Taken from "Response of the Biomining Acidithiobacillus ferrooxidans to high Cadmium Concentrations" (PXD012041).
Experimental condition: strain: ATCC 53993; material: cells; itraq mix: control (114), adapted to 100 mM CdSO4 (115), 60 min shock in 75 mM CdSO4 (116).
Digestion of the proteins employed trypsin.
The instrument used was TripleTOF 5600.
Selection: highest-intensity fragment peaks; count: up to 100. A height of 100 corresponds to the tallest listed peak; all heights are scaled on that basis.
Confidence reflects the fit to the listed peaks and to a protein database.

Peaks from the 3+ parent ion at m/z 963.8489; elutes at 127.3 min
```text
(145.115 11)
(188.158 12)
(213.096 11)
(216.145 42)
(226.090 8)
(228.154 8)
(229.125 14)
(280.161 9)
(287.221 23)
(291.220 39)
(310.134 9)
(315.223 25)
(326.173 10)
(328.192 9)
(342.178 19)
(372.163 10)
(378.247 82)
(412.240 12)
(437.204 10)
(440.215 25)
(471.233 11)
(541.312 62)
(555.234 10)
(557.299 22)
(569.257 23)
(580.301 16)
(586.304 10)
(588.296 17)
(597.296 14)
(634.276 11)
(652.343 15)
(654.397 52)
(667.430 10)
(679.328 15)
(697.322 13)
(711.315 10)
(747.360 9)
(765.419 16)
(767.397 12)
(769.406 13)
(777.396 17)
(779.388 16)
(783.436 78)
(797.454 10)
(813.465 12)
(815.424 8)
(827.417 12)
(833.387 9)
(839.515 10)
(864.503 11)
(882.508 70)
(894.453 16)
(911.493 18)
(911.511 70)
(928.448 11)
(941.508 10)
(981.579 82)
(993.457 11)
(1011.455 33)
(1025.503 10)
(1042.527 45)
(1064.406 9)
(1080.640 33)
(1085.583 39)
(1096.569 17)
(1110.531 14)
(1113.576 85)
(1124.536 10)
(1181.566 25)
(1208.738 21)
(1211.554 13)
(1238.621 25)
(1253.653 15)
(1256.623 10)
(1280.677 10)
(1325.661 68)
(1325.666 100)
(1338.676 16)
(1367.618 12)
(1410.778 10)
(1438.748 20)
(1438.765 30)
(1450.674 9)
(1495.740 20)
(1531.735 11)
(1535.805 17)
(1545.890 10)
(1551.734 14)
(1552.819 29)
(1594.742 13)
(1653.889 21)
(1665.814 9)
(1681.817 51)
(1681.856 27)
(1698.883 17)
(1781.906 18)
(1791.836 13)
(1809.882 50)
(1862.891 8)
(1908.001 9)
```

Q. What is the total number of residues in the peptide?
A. 23 residues.

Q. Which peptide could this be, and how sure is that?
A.
#1 (itraq4)-AVPVREDMAPDLNEQVVVELYSK(itraq4) [99%]

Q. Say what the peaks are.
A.
y1 291.220
y2 378.247
y3 541.312
y4 654.397
y5 783.436
y6 882.508
y7 981.579
y8 1080.640
b1 216.145
b5 667.430
b7 911.511
b8 1042.527
b9 1113.576
b9^2+ 557.299
b11 1325.666
b12 1438.748
b13 1552.819
b14 1681.817
b15 1809.882
b21^2+ 1256.623
y5-H2O 765.419
y6-H2O 864.503
b8-NH3 1025.503
b9-NH3 1096.569
a2 287.221
a9 1085.583
a15 1781.906
int(PDL) 326.173
int(PDLN) 440.215
int(PDLNE) 569.257
int(PVRED) 597.296

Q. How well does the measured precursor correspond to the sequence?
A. We calculate m/z 963.8472, so the error is +1.8 ppm.

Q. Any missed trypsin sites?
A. 1; cleavage was missed after R5.

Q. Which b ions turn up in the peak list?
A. b1, b5, b7, b8, b9, b11, b12, b13, b14, b15 and b21.